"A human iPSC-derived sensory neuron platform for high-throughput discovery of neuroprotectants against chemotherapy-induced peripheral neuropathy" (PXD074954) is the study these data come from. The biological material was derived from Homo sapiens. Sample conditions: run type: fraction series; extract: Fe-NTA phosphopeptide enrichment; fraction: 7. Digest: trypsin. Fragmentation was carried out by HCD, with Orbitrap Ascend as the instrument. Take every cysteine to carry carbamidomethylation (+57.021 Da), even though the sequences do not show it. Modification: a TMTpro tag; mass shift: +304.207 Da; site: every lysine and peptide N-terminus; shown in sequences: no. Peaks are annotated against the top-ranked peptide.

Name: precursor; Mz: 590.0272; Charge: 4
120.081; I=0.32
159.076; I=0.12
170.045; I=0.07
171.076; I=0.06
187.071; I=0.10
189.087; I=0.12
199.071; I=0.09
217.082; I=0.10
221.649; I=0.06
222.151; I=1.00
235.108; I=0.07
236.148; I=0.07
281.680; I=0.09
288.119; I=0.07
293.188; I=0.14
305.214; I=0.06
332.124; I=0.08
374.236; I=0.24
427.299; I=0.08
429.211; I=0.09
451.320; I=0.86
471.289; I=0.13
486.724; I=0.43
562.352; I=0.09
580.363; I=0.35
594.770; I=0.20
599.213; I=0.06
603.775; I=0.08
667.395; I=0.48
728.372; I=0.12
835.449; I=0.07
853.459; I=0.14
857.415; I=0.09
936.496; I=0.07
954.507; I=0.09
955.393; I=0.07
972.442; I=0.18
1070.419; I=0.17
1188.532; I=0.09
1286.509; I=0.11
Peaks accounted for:
120.081 Imm-F
159.076 internal-TG
187.071 internal-GE
189.087 internal-ES-CO
199.071 internal-ES-H2O
217.082 internal-ES
235.108 internal-FS
281.680 y2-H2O^2
288.119 internal-TGE
305.214 whole tag
451.320 y1
471.289 b2-H3PO4
562.352 y2-H2O
580.363 y2
599.213 internal-PPCED
667.395 y3
728.372 b4-H3PO4
835.449 y5-H2O
853.459 y5
857.415 b5-H3PO4
936.496 y6-H2O
954.507 y6
955.393 b5
972.442 b6-H3PO4
1070.419 b6
1286.509 b8-H2O
Assignment: S[+79.9663]PPCEDFSVTGESEK (99%)
Mods: phosphorylation on S1
Explained intensity: 61%
Bonds covered: 7 of 14
Protein: Microtubule-associated protein 1A (MAP1A, P78559)
Protein positions: 909-923
Observed mass: 2356.080 Da
Residues whose order the peaks leave open: S1-E5, F7-V9, G11-E12